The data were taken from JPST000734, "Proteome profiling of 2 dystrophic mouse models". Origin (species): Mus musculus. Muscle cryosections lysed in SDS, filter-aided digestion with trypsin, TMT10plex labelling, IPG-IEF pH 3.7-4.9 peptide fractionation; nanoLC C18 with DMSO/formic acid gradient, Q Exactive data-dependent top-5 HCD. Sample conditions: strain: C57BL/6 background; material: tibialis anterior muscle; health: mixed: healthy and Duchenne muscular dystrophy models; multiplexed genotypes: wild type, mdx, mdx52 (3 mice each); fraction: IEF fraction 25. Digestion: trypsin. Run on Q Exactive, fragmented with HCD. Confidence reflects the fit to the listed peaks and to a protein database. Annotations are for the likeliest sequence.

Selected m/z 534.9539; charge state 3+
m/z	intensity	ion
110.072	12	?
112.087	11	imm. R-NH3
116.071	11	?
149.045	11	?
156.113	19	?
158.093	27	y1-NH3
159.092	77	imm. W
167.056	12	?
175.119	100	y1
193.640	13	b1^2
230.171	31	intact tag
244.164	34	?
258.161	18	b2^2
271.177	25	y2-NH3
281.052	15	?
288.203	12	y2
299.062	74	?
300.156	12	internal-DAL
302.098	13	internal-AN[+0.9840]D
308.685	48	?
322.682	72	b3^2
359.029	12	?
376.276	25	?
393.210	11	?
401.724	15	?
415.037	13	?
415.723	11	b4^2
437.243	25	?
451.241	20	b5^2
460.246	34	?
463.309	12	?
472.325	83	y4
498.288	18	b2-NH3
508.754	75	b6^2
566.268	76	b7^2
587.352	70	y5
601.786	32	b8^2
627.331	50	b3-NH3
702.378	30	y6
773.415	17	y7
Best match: [+229.1629]-REEWAN[+0.9840]DALLR - 99%
Modifications: a TMT 6/10/11-plex tag on the N-terminus and deamidation on N6
Chemical formula: C67[13C]4H112N19[15N]O22
Monoisotopic mass: 1601.8365 Da
Mass error: +2.1 ppm
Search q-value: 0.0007
Organism: Mus musculus
Precursor neutral mass: 1601.840 Da
Residues the ladder does not order: none